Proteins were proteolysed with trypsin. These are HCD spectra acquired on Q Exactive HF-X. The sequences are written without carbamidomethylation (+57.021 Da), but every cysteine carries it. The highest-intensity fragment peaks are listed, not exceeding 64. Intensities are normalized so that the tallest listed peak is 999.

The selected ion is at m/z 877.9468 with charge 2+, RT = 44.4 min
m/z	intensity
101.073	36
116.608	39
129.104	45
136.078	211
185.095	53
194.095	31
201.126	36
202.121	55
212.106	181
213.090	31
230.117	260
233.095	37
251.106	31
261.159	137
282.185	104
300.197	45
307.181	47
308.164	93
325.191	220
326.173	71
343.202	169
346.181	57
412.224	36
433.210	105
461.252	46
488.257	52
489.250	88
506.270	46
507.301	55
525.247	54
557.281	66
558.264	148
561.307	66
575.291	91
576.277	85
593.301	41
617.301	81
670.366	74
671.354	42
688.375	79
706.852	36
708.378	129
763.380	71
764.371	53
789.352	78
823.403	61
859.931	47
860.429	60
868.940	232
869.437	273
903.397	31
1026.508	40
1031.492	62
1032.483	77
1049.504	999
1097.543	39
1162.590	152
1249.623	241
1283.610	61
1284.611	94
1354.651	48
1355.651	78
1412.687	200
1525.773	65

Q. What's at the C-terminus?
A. It is lysine (K).

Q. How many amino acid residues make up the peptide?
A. It contains 15 residues.

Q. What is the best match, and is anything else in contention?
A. {"QTIYSLPEDFKGDNK": "99%"}

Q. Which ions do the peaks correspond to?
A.
- a1, 101.07
- y1-H2O, 129.10
- imm(Y), 136.08
- SL internal, 201.13
- a2, 202.12
- b2-H2O, 212.11
- b2-NH3, 213.09
- b2, 230.12
- YS-H2O internal, 233.10
- YS internal, 251.11
- y2, 261.16
- b3-H2O, 325.19
- b3-NH3, 326.17
- b3, 343.20
- y4, 433.21
- b4-H2O, 488.26
- b4, 506.27
- y5, 561.31
- b5-H2O, 575.29
- b5-NH3, 576.28
- b5, 593.30
- PEDFK internal, 617.30
- b6-H2O, 688.38
- y12^2, 706.85
- y6, 708.38
- y7, 823.40
- prec-H2O^2, 868.94
- prec-NH3^2, 869.44
- y9-H2O, 1031.49
- y9-NH3, 1032.48
- y9, 1049.50
- y10, 1162.59
- y11, 1249.62
- y12, 1412.69
- y13, 1525.77